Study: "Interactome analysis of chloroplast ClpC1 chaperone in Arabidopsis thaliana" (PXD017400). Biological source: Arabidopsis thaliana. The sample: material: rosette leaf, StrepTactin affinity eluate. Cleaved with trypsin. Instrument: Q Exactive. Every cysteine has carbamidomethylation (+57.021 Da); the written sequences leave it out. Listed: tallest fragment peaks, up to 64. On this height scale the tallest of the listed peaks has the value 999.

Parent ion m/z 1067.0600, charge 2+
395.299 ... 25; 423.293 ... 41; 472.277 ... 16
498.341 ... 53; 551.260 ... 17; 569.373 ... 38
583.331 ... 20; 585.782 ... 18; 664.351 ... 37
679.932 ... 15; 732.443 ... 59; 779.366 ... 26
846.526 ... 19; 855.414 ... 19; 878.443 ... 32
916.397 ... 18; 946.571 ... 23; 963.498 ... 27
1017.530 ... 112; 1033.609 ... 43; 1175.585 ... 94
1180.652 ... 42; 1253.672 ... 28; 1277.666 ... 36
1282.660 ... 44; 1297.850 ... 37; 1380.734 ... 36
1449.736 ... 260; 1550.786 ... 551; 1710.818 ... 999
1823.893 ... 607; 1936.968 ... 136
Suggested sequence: VPIICTGN(-nh3)DFSTLYAPLIR, moderate
Neutral mass: 2132.105 Da
Peak assignments:
498.341  y_4
569.373  y_5
732.443  y_6
946.571  y_8
1033.609  y_9
1180.652  y_10
1449.736  y_13
1550.786  y_14
1710.818  y_15
1823.893  y_16
1936.968  y_17
1017.530  y_18²⁺
423.293  b_4
583.331  b_5
1277.666  y_11-H2O
395.299  a_4